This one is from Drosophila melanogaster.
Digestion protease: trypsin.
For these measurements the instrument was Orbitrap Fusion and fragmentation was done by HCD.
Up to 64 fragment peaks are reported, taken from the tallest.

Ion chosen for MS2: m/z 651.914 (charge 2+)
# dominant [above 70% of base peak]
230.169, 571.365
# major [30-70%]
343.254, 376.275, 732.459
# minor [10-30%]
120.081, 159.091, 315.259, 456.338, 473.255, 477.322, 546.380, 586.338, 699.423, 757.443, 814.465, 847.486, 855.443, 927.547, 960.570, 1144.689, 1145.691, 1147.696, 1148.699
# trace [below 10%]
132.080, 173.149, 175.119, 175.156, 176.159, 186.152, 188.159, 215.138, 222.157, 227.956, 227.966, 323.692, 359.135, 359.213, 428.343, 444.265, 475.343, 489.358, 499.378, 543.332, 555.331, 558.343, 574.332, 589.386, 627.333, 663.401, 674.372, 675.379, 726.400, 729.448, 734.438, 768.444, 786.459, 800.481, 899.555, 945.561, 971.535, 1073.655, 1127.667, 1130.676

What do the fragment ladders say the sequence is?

Precursor: m/z 651.914; charge: 2+; neutral mass: 1301.813 Da.

y series, C-terminal residue first, counted from water plus a proton (19.018):
y1 376.275: +357.257 = K(+229.16)
y2 489.358: +113.083 = L/I
y3 546.380: +57.022 = G
y4 732.459: +186.079 = W
y5 847.486: +115.027 = D
y6 960.570: +113.084 = L/I
From the last y ion up to MH+: 342.25 = L/I with the terminal +229.16

From a start of one proton (1.007), the b ions read from the N-terminal end:
b1 343.254: +342.247 = L/I with the terminal +229.16
b2 456.338: +113.084 = L/I
b3 571.365: +115.027 = D
b4 757.443: +186.078 = W
b5 814.465: +57.022 = G
b6 927.547: +113.082 = L/I
The whole peptide (MH+ - H2O) lies 357.26 above the last b ion, matching K(+229.16)

Record: peptide (tmt)-LLDWGIK(tmt), matched; mass 1301.811 Da, calculated. The mass differences alone cannot distinguish L from I.

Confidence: very high
Peak annotations: 159.091 imm(W), 230.169 cleaved tag, 315.259 a1, 343.254 b1, 359.135 int. DWG, 376.275 y1, 428.343 a2, 456.338 b2, 489.358 y2, 546.380 y3, 571.365 b3, 729.448 a4, 732.459 y4, 757.443 b4, 814.465 b5, 847.486 y5, 899.555 a6, 927.547 b6, 960.570 y6